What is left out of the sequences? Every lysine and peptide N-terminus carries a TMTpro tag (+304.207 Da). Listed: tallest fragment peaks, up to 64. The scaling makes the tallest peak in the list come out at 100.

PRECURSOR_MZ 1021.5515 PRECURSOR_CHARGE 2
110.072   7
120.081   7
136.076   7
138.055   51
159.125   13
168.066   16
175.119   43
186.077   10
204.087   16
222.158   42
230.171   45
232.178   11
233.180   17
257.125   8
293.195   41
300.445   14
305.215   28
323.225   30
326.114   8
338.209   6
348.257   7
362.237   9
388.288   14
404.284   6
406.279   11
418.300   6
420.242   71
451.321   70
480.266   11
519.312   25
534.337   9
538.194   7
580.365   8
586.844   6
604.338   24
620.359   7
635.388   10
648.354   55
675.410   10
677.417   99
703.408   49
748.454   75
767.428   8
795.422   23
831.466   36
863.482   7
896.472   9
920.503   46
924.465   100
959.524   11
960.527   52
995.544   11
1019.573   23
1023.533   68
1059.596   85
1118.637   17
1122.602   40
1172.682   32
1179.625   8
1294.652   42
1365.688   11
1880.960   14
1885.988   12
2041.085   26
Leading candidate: DVEFEVVGDAPEK
Estimated confidence: 99%
Alternatives: nothing close
Modifications: only the fixed ones; Formula: C79[13C]14H146N16[15N]4O30; Monoisotopic mass: 2041.0865 Da; Precursor error: +1.0 ppm; Backbone bonds with an ion: 12 of 12; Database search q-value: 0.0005; From protein: SUMO-activating enzyme subunit 2 (UBA2, Q9UBT2); Position in protein: 541-553; Order not fixed by the main ion series: none
Assignments:
imm(F) 120.081
cleaved tag 305.215
b1 420.242
y1 451.321
b2 519.312
y2 580.365
a3 620.359
b3 648.354
y3 677.417
y4 748.454
a4 767.428
b4 795.422
y5 863.482
a5 896.472
y6 920.503
b5 924.465
a6 995.544
y7 1019.573
b6 1023.533
y8 1118.637
b7 1122.602
b8 1179.625
b9 1294.652
b10 1365.688

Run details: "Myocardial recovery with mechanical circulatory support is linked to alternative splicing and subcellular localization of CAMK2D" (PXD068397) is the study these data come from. Species sampled: Homo sapiens. The study seeks molecular signatures of myocardial recovery (reverse remodeling) after left ventricular assist device support in heart failure. Paired pre- and post-LVAD myocardial samples from responders and non-responders, plus non-failing control hearts, were profiled by RNA-seq and TMT proteomics and phosphoproteomics, with follow-up in rodent cardiomyocytes and engineered heart tissues. Proteins were digested with trypsin. MS/MS acquired on Q Exactive HF-X. Charge deconvolution was applied to those fragments whose charge was readable.